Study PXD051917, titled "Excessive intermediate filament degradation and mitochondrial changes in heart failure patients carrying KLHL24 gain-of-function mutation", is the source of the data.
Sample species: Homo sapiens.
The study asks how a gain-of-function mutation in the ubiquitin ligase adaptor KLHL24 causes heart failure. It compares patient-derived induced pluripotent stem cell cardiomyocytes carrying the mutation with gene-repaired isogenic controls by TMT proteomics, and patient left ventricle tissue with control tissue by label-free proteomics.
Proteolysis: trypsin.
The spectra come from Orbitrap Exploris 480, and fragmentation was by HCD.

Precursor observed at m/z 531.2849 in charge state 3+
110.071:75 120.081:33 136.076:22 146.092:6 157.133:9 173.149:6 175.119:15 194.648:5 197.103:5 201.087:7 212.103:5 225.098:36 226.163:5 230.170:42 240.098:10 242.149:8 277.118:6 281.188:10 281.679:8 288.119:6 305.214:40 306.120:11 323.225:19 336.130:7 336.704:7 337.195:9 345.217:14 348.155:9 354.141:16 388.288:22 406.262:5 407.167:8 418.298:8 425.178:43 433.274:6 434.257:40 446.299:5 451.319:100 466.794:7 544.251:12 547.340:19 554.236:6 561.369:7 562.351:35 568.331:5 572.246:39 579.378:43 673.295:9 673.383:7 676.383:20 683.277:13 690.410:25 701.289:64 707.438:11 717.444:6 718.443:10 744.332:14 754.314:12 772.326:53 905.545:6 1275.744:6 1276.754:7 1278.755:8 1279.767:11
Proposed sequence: HSEAFEALQQK[TMTpro], probability 0.99
PTMs: a TMTpro tag on K11 | Molecular formula: C64[13C]7H111N17[15N]2O22 | Theoretical neutral mass: 1590.8327 Da | Intensity explained: 66% | Backbone bonds with an ion: 9 of 10 | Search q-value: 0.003 | Measured neutral mass: 1590.833 Da
Identified fragments: 110.071 (immonium H) | 120.081 (immonium F) | 197.103 (a2) | 201.087 (internal EA) | 225.098 (b2) | 226.163 (y1^2+) | 242.149 (internal LQ) | 277.118 (internal FE) | 281.679 (y2-17^2+) | 288.119 (internal SEA) | 305.214 (intact tag) | 336.130 (b3-18) | 348.155 (internal EAF) | 354.141 (b3) | 407.167 (b4-18) | 425.178 (b4) | 451.319 (y1) | 544.251 (a5) | 554.236 (b5-18) | 561.369 (y2-18) | 562.351 (y2-17) | 572.246 (b5) | 579.378 (y2) | 673.295 (a6) | 683.277 (b6-18) | 690.410 (y3-17) | 701.289 (b6) | 707.438 (y3) | 744.332 (a7) | 754.314 (b7-18) | 772.326 (b7)